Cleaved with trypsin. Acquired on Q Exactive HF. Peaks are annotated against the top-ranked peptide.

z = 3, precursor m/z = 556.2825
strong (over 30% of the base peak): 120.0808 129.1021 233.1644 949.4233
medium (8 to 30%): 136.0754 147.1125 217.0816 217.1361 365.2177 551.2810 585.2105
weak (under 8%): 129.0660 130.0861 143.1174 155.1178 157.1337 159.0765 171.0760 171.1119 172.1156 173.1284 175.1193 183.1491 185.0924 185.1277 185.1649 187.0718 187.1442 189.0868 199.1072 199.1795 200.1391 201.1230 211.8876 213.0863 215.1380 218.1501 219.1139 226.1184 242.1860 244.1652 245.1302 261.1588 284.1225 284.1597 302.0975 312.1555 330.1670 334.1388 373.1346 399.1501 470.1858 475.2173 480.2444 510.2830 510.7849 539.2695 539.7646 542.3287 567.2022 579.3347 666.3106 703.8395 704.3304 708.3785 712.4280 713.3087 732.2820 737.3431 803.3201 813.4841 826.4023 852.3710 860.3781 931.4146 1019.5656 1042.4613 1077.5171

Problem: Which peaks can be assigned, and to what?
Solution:
y1 +K: 147.1125
y2 +A: 218.1501
y3 +F: 365.2177
y4 +D: 480.2444
y5 +A: 551.2810
y6 +D: 666.3106
y7 +A: 737.3431
y8 +D: 852.3710
y9 +P: 949.4233
y9++: 475.2173
y10 +K: 1077.5171
y13++ +TDI: 703.8395
b2 +FI: 261.1588
y1-H2O: 129.1021
y1-NH3: 130.0861
y2-H2O: 200.1391
y2-NH3: 201.1230
y9-H2O: 931.4146
a2: 233.1644
int. DA-CO: 159.0765
int. PD-CO: 185.0924
int. DA: 187.0718
int. IT-CO: 187.1442
int. TD-CO: 189.0868
int. PD: 213.0863
int. IT: 215.1380
int. TD: 217.0816
int. FA: 219.1139
int. IK: 242.1860
int. PDA: 284.1225
int. DAD: 302.0975
int. ITD-H2O: 312.1555
int. ITD: 330.1670
int. ADF: 334.1388
int. DADA: 373.1346
int. PDAD: 399.1501
int. PDADA: 470.1858
int. PDADAD: 585.2105
immonium F: 120.0808
y13++ M+1: 704.3304

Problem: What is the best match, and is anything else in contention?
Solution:
- FITDIKPDADADFAK (very strong, 99%)

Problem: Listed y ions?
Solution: y1, y2, y3, y4, y5, y6, y7, y8, y9, y10 and y13.

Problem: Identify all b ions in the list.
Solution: b2.

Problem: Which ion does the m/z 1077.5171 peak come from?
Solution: m/z 1077.5171 is y10: the last 10 residues (KPDADADFAK), charge 1+.

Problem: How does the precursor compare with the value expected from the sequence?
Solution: From the calculated m/z, 556.2823, an error of +0.4 ppm follows.